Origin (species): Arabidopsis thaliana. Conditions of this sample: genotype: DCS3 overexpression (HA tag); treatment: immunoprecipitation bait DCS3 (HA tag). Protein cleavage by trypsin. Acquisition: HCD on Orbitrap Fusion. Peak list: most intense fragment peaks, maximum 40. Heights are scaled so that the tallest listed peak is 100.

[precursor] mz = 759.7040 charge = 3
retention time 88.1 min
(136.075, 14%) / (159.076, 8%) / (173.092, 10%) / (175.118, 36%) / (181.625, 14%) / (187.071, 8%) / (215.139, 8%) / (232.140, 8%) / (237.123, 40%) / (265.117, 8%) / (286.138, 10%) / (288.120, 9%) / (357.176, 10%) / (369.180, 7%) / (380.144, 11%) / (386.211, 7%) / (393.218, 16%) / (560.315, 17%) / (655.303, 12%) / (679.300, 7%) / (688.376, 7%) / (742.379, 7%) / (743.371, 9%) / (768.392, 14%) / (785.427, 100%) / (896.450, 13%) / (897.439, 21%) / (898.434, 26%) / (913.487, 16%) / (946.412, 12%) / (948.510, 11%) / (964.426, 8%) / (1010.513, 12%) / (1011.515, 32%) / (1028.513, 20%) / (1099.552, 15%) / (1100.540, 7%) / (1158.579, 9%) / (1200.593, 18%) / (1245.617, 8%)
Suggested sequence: TYDAEVDGLITADQPQTNLGR
Reliability: 0.99
Modified residues: none; Elemental formula: C96H153N27O37; Calculated monoisotopic mass: 2276.0921 Da; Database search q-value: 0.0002; From protein: RNI-like superfamily protein (MFC19.17, Q9FHI6); Position in protein: 86-106; Precursor neutral mass: 2276.090 Da; Residues the ladder does not order: T1-Y2, A4-V6, D7-L9, T17-L19
Peak identities: 175.118 (y1+), 232.140 (y2+), 560.315 (y5+), 688.376 (y6+), 785.427 (y7+), 393.218 (y7++), 913.487 (y8+), 1028.513 (y9+), 1099.552 (y10+), 1200.593 (y11+), 265.117 (b2+), 380.144 (b3+), 679.300 (b6+), 964.426 (b9+), 768.392 (y7-NH3+), 896.450 (y8-NH3+), 1010.513 (y9-H2O+), 946.412 (b9-H2O+), 237.123 (a2+), 159.076 (internal DA-CO), 173.092 (internal TA), 187.071 (internal DA), 215.139 (internal IT), 286.138 (internal DGL), 288.120 (internal TAD), 136.075 (immonium Y)